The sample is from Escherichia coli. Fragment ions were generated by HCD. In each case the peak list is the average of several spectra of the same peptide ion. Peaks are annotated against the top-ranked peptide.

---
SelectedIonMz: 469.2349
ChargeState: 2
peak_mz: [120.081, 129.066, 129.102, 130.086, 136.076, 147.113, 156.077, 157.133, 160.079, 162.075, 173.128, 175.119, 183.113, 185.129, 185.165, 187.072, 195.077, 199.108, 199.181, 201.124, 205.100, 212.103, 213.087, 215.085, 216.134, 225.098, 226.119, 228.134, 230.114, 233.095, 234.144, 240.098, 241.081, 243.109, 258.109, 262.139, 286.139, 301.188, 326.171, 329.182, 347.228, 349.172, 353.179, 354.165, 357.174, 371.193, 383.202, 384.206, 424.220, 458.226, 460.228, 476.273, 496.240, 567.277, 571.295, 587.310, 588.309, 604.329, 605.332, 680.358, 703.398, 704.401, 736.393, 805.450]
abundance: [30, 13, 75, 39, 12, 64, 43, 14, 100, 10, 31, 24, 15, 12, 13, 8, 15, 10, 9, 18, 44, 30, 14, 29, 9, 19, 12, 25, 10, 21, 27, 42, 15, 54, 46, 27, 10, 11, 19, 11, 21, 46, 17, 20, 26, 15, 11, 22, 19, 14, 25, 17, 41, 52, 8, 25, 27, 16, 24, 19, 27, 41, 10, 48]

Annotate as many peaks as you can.
120.081 = imm F, 129.102 = y(1)-H2O, 130.086 = y(1)-NH3, 147.113 = y(1), 230.114 = a(2), 240.098 = b(2)-H2O, 241.081 = b(2)-NH3, 258.109 = b(2), 262.139 = y(2), 349.172 = y(3), 353.179 = b(3)-H2O, 354.165 = b(3)-NH3, 371.193 = b(3), 424.220 = b(4)-H2O, 460.228 = prec-H2O²⁺, 496.240 = y(4), 567.277 = y(5), 680.358 = y(6)

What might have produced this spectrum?
QEIAFSDK - 0.99

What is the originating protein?
Lysine/arginine/ornithine-binding periplasmic protein (argT, P09551), residues 101 to 108.